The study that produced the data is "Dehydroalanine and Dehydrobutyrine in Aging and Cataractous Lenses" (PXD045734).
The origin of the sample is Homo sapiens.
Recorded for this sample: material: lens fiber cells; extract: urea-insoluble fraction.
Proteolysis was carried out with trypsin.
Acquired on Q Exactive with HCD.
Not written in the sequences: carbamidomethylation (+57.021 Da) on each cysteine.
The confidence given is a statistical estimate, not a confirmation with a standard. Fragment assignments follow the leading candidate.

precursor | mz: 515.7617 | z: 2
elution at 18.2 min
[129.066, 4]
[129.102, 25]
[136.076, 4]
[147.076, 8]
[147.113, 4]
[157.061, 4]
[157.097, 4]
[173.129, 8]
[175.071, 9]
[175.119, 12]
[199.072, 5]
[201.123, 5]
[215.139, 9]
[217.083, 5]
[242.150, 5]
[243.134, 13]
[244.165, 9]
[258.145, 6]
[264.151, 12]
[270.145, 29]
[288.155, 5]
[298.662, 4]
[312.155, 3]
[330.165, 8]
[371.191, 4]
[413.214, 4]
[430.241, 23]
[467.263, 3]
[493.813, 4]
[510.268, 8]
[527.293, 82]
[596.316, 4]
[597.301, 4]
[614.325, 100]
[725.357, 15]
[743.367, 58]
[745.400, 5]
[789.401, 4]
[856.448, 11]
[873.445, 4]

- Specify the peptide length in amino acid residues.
  It has 10 residues.

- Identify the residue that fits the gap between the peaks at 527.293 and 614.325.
  The gap equals 87.032 and corresponds to serine (S), which has a residue mass of 87.032.

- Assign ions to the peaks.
  m/z 175.119: y1 +R
m/z 430.241: y4 +PAS
m/z 527.293: y5 +P
m/z 264.151: y5(2+)
m/z 614.325: y6 +S
m/z 743.367: y7 +E
m/z 856.448: y8 +L
m/z 175.071: b2 +SS
m/z 288.155: b3 +L
m/z 413.214: y4-17
m/z 510.268: y5-17
m/z 596.316: y6-18
m/z 597.301: y6-17
m/z 298.662: y6-18(2+)
m/z 725.357: y7-18
m/z 157.061: b2-18
m/z 270.145: b3-18
m/z 147.076: a2
m/z 173.129: internal SL-28
m/z 199.072: internal ES-18
m/z 201.123: internal SL
m/z 215.139: internal LE-28
m/z 217.083: internal ES
m/z 243.134: internal LE
m/z 312.155: internal SLE-18
m/z 330.165: internal SLE

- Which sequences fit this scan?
  SSLESPPASR
Confidence in the match: 0.99

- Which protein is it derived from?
  Phakinin (BFSP2, Q13515), residues 34 to 43.